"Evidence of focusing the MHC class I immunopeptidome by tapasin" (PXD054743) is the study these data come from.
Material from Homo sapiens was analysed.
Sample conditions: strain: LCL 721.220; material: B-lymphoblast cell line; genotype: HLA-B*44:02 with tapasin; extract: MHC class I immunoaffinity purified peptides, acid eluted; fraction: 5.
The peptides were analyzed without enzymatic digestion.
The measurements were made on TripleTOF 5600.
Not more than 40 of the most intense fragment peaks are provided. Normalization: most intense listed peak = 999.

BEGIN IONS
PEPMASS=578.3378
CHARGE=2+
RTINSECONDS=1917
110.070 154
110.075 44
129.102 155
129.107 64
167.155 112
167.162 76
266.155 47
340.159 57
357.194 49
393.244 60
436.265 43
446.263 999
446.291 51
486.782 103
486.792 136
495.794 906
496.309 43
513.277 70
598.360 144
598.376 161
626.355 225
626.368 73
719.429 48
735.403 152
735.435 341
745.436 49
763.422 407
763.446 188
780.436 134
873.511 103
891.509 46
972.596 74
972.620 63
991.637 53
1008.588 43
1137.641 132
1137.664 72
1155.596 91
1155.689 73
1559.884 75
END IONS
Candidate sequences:
#1 AERVGLHKVF (0.99)
Modified residues: none; Chemical formula: C53H86N16O13; Precursor mass error: +4.3 ppm; Intensity explained: 52%; Bond coverage: 6 of 9; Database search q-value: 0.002; Protein: DNA topoisomerase 2-alpha (TOP2A, P11388); Observed mass: 1154.661 Da; Order taken from the database: A1-R3, V4-G5
Fragment ions: {"imm(H)": 110.070, "b3-NH3": 340.159, "b3": 357.194, "y3": 393.244, "internal GLHK": 436.265, "b8^2+": 446.263, "b9-H2O^2+": 486.792, "b9^2+": 495.794, "b5": 513.277, "b6": 626.368, "b7": 763.422, "b8-H2O": 873.511, "b8": 891.509}